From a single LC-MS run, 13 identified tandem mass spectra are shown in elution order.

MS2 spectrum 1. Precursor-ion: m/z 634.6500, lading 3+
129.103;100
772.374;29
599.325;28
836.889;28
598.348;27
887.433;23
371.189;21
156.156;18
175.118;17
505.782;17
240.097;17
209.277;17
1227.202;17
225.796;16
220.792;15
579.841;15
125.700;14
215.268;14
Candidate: KTESGSDQSETPGAPVRR - 0.90
Fragment annotation:
ion	m/z
y1	175.118
y11++	599.325
y15++	772.374
y16++	836.889
y17++	887.433

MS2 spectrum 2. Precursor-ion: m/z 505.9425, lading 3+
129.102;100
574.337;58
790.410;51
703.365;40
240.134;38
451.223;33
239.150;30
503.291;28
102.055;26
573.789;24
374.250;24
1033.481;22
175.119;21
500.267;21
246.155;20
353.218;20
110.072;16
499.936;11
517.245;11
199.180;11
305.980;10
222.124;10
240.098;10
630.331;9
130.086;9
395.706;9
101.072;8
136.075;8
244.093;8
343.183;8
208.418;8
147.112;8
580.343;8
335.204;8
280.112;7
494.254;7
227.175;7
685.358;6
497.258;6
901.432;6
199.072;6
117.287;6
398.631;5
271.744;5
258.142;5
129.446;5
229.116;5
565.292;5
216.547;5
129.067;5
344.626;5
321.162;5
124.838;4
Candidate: QKILDQSEAEKAR - 0.99
Fragment annotation:
ion	m/z
y1	175.119
y2	246.155
y3	374.250
y4	503.291
y5	574.337
y6	703.365
y7	790.410
y7++	395.706
y9	1033.481
y9++	517.245
y10++	573.789
y11++	630.331
y6-H2O	685.358
y6-H2O++	343.183
y8-NH3	901.432
y8-NH3++	451.223
b2-H2O	239.150
b2-NH3	240.134
b3-NH3	353.218
b5-H2O	580.343
a1	101.072
precursor-H2O+++	499.936
precursor-NH3+++	500.267
internal-IL-CO	199.180
internal-IL	227.175
internal-LD	229.116
internal-DQ	244.093
internal-EK	258.142
immonium E	102.055

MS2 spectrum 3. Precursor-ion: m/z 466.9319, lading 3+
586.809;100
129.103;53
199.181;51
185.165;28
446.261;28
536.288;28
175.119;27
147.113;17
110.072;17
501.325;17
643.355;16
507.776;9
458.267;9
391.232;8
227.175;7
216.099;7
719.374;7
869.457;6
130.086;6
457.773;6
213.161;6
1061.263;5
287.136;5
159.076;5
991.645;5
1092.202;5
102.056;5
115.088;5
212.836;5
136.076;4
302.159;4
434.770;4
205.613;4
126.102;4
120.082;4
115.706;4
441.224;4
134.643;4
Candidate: IITGGAAAQDGRLR - 0.90
Fragment annotation:
ion	m/z
y1	175.119
y4	501.325
y10++	507.776
y11++	536.288
y12++	586.809
y13++	643.355
b2	227.175
y8-NH3	869.457
a2	199.181
internal-TG	159.076
internal-TGG	216.099
internal-TGGA	287.136

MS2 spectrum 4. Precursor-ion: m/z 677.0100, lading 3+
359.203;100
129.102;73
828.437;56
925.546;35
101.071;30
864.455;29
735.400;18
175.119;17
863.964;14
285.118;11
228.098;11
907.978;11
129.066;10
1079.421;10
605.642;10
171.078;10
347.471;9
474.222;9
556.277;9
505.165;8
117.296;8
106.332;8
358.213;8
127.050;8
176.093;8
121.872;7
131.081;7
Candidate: GASSAGEASEKEPLKLDPSR - 0.90
Fragment annotation:
ion	m/z
y1	175.119
y3	359.203
y6++	358.213
y8	925.546
y13++	735.400
y15++	828.437
y16++	863.964
b2	129.066
b4-H2O	285.118
a2	101.071
internal-SEKE	474.222

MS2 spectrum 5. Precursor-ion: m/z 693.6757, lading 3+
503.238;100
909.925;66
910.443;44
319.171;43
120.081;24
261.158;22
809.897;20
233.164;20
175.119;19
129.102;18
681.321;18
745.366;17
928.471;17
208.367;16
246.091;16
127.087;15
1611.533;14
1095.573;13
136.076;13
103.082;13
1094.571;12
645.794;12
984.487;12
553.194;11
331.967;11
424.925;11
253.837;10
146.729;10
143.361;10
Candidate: LFAEEKAVADTRDQADGSR - 0.90
Fragment annotation:
ion	m/z
y1	175.119
y3	319.171
y9++	503.238
y12++	645.794
y13++	681.321
y14++	745.366
y15++	809.897
y17++	909.925
b2	261.158
a2	233.164
immonium F	120.081

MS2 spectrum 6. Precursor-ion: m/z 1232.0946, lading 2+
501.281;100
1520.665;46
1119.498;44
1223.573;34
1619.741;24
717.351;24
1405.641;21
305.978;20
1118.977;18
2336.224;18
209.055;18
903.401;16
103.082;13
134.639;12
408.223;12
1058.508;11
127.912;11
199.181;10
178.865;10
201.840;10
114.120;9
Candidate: IISANGC(cam)KVDNSSLTGESEPQTR - 0.90
Fragment annotation:
ion	m/z
y4	501.281
y6	717.351
y8	903.401
y13	1405.641
y14	1520.665
y15	1619.741
b10	1058.508
a2	199.181
precursor-NH3++	1223.573

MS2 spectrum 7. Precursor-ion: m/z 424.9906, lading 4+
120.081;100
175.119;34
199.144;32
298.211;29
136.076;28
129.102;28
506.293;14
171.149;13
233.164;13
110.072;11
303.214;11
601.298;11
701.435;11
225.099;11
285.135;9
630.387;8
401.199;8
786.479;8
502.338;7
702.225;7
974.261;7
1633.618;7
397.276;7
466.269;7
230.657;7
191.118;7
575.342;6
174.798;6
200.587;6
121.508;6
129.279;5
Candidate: VVVVVPNEEDWKKR - 0.90
Fragment annotation:
ion	m/z
y1	175.119
y2	303.214
y9++	601.298
y9+++	401.199
b2	199.144
b3	298.211
b4	397.276
a2	171.149

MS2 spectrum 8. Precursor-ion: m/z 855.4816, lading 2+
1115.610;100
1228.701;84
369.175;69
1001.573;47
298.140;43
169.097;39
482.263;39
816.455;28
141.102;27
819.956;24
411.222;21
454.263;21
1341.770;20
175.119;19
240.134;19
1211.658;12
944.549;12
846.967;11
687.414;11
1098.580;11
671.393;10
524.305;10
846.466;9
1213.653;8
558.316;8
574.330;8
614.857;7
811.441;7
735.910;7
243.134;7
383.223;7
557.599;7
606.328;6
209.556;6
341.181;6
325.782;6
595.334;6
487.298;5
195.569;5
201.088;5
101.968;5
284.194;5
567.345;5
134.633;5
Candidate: APAEILNGKEISAQIR - 0.99
Fragment annotation:
ion	m/z
y1	175.119
y4	487.298
y5	574.330
y6	687.414
y7	816.455
y8	944.549
y9	1001.573
y10	1115.610
y10++	558.316
y11	1228.701
y11++	614.857
y12	1341.770
y12++	671.393
y13++	735.910
y15++	819.956
b2	169.097
b3	240.134
b4	369.175
b5	482.263
y10-NH3	1098.580
y11-NH3	1211.658
y15-NH3++	811.441
a2	141.102
a4	341.181
a5	454.263
precursor-H2O++	846.466
precursor-NH3++	846.967
internal-AE	201.088
internal-EI	243.134
internal-PAE	298.140
internal-PAEI	411.222
internal-PAEIL	524.305

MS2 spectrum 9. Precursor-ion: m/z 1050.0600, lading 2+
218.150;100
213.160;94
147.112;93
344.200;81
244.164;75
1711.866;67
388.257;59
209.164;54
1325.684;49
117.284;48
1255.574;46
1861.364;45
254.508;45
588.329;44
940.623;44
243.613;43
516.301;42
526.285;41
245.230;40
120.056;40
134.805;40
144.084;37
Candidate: VIMIVTDGRPQDSVAEVAAK - 0.90
Fragment annotation:
ion	m/z
y1	147.112
y2	218.150
y4	388.257
y6	588.329
b2	213.160
b3	344.200
b12	1325.684
b16	1711.866

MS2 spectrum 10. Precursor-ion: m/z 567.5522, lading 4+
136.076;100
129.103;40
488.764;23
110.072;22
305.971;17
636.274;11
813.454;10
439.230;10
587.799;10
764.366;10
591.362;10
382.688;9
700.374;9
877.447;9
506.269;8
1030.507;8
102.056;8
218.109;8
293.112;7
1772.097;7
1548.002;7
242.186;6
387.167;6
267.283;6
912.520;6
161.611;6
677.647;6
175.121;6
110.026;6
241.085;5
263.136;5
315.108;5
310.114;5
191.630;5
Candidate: QLRPLYEEYVVLKNEM(ox)AR - 0.90
Fragment annotation:
ion	m/z
y1	175.121
y5	636.274
y6	764.366
y6++	382.688
y7	877.447
y7++	439.230
y8++	488.764
y6-CH4SO	700.374
y7-CH4SO	813.454
y8-CH4SO	912.520
b5-NH3	591.362
b8-H2O++	506.269
b9-H2O++	587.799
internal-LK	242.186
internal-YV	263.136
internal-YE	293.112
immonium E	102.056
immonium Y	136.076

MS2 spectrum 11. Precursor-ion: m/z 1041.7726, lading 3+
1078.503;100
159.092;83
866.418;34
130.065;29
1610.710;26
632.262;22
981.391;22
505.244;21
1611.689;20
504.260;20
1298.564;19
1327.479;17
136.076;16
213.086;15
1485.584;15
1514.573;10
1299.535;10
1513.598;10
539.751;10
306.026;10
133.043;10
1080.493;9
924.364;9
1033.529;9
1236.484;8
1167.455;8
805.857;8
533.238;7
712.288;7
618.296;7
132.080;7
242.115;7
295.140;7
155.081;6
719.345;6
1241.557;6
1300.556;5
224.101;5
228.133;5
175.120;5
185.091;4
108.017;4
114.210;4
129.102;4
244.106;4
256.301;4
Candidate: TRDGSDYEGWC(cam)WPGSAGYPDFTNPTMR - 0.99
Fragment annotation:
ion	m/z
y1	175.120
y4	504.260
y5	618.296
y6	719.345
y7	866.418
y9	1078.503
y9++	539.751
y10	1241.557
y11	1298.564
y15	1610.710
y15++	805.857
b6	632.262
b8	924.364
b9	981.391
b10	1167.455
b11	1327.479
b12	1513.598
a12	1485.584
internal-PG	155.081
internal-PD-CO	185.091
internal-PD	213.086
internal-PGS-H2O	224.101
internal-PGS	242.115
internal-GW	244.106
immonium C(cam)	133.043
immonium Y	136.076
immonium W	159.092

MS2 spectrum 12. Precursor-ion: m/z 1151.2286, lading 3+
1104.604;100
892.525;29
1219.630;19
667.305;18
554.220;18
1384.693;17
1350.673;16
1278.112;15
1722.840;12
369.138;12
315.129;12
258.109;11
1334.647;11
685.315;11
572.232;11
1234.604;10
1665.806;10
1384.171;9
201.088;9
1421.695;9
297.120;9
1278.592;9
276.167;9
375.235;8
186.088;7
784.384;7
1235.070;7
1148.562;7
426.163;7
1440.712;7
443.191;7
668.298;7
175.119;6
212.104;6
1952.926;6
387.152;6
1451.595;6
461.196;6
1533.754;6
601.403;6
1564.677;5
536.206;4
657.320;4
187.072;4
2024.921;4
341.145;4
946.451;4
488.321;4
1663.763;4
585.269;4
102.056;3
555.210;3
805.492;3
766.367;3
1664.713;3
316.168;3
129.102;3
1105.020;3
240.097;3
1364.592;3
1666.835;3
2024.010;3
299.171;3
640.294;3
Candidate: EGAEGQIVLSGDSGKATEGPFAMDPDSGFLLVTR - 0.99
Fragment annotation:
ion	m/z
y1	175.119
y2	276.167
y3	375.235
y4	488.321
y5	601.403
y7	805.492
y8	892.525
y10	1104.604
y11	1219.630
y12	1350.673
y13	1421.695
y15	1665.806
y16	1722.840
y18	1952.926
y19	2024.010
y22++	1148.562
y24++	1234.604
y25++	1278.112
y26++	1334.647
y27++	1384.171
y28++	1440.712
b2	187.072
b3	258.109
b4	387.152
b6	572.232
b7	685.315
b8	784.384
b3-H2O	240.097
b4-H2O	369.138
b5-H2O	426.163
b6-H2O	554.220
b6-NH3	555.210
b7-H2O	667.305
b7-NH3	668.298
b8-H2O	766.367
a1	102.056
a7	657.320
internal-GQ	186.088
internal-AE	201.088
internal-EGQ-H2O	297.120
internal-GQI	299.171
internal-EGQ	315.129

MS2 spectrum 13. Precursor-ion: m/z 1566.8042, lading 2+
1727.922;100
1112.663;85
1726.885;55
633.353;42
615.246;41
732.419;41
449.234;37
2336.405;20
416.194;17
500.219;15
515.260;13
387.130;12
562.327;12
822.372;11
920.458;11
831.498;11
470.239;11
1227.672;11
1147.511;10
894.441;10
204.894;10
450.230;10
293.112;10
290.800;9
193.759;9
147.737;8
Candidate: VAMNVYELSSAAGLPC(cam)EIDPALVVALSSQK - 0.90
Fragment annotation:
ion	m/z
y4	449.234
y5	562.327
y6	633.353
y7	732.419
y8	831.498
y11	1112.663
y12	1227.672
y16	1726.885
b4	416.194
b5	515.260
b8	920.458
internal-YE	293.112
internal-PC(cam)E	387.130

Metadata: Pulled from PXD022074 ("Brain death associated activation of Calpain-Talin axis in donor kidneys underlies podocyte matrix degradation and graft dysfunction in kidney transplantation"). The sample comes from Homo sapiens. Sample conditions: run type: fraction series; material: kidney cortex biopsy, pooled; fraction: gel slice 07. Proteins were digested with trypsin. Instrument = Q Exactive HF.